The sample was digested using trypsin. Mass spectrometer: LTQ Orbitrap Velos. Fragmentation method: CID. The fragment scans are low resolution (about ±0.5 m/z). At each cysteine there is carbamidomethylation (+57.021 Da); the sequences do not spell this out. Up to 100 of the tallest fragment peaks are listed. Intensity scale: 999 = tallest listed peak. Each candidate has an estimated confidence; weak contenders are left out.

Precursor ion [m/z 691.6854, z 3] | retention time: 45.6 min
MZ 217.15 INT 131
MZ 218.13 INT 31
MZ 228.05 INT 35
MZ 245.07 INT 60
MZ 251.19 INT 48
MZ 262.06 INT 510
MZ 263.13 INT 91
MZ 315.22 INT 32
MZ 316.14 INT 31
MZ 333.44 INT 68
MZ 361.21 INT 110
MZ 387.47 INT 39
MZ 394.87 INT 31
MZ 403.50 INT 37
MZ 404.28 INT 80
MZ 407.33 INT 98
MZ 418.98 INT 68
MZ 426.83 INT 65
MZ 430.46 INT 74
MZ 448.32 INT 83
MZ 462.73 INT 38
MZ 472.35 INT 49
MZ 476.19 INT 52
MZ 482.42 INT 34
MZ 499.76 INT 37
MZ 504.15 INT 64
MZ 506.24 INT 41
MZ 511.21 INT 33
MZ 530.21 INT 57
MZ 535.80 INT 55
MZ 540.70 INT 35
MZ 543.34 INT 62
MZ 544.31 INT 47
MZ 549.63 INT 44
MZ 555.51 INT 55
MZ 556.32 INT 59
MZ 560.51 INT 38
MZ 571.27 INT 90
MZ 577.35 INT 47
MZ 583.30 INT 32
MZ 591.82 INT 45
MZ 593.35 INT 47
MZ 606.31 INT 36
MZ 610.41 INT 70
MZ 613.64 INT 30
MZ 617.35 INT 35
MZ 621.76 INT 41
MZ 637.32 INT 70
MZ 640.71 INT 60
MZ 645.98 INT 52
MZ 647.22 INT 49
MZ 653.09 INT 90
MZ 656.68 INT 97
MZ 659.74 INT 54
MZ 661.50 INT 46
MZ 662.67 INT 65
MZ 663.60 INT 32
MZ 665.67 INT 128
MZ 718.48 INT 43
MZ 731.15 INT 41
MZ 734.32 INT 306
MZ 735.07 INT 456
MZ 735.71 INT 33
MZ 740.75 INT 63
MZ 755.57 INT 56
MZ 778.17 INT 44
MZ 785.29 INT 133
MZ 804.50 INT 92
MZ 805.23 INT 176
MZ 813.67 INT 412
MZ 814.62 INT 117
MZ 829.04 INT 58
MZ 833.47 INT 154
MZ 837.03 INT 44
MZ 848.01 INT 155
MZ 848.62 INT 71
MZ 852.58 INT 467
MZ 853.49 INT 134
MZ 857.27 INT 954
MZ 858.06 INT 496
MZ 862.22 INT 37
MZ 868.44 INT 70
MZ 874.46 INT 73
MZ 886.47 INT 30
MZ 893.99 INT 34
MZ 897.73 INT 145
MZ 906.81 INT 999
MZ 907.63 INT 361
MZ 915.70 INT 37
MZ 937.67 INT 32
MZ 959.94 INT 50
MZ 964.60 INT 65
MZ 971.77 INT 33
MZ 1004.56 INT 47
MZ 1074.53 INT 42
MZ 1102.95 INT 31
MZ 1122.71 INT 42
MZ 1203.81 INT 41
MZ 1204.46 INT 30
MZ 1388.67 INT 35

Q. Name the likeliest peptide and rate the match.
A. FNVSGTPQQYVPYSTTRK (confidence 0.99)

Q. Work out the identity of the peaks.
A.
  262.06 b2
  361.21 b3
  404.28 y3
  448.32 b4
  606.31 b6
  734.32 y12^2
  785.29 y13^2 or b14^2
  804.50 y14-H2O^2
  813.67 y14^2
  848.01 y15-H2O^2
  852.58 y7
  853.49 y7 iso1
  857.27 y15^2
  897.73 y16-H2O^2
  906.81 y16^2